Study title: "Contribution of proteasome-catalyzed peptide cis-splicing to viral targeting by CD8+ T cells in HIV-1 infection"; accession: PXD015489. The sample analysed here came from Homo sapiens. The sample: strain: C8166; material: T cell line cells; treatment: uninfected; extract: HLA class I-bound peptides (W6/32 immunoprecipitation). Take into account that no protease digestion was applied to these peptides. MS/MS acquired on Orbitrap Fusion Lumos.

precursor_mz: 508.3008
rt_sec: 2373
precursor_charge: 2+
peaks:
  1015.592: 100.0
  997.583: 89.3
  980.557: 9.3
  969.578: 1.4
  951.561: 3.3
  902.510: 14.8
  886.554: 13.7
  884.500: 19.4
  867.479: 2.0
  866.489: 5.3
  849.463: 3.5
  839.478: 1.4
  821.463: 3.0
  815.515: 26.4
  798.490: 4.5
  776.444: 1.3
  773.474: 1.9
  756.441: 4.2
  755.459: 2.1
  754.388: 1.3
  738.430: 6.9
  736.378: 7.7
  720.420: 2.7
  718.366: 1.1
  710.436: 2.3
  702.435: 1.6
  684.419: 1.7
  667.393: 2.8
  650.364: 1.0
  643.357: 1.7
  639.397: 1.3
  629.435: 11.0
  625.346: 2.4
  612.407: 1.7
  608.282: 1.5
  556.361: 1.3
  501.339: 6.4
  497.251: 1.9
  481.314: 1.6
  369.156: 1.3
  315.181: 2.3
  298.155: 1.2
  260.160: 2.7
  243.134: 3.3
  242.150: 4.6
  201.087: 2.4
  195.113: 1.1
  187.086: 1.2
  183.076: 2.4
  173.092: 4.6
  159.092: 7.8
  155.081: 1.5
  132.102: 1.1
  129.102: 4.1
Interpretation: EAWKKIQL
Posterior probability: 99%
Also possible: none close
Modified residues: none
Formula: C48H78N12O12
Calculated monoisotopic mass: 1014.5862 Da
Bonds covered: 7 of 7
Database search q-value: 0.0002
Protein: Endoplasmic reticulum-Golgi intermediate compartment protein 1 (ERGIC1, Q969X5)
Residues: 279-286
Species: Homo sapiens
Neutral mass: 1014.587 Da
Order not shown by the fragments: none
Interpreted peaks: 132.102 [y1], 260.160 [y2], 501.339 [y4], 629.435 [y5], 815.515 [y6], 886.554 [y7], 201.087 [b2], 643.357 [b5], 756.441 [b6], 884.500 [b7], 242.150 [y2-H2O], 243.134 [y2-NH3], 612.407 [y5-NH3], 798.490 [y6-NH3], 183.076 [b2-H2O], 369.156 [b3-H2O], 497.251 [b4-H2O], 625.346 [b5-H2O], 738.430 [b6-H2O], 866.489 [b7-H2O], 867.479 [b7-NH3], 173.092 [a2], 1015.592 [parent], 556.361 [int. WKKI], 159.092 [imm W]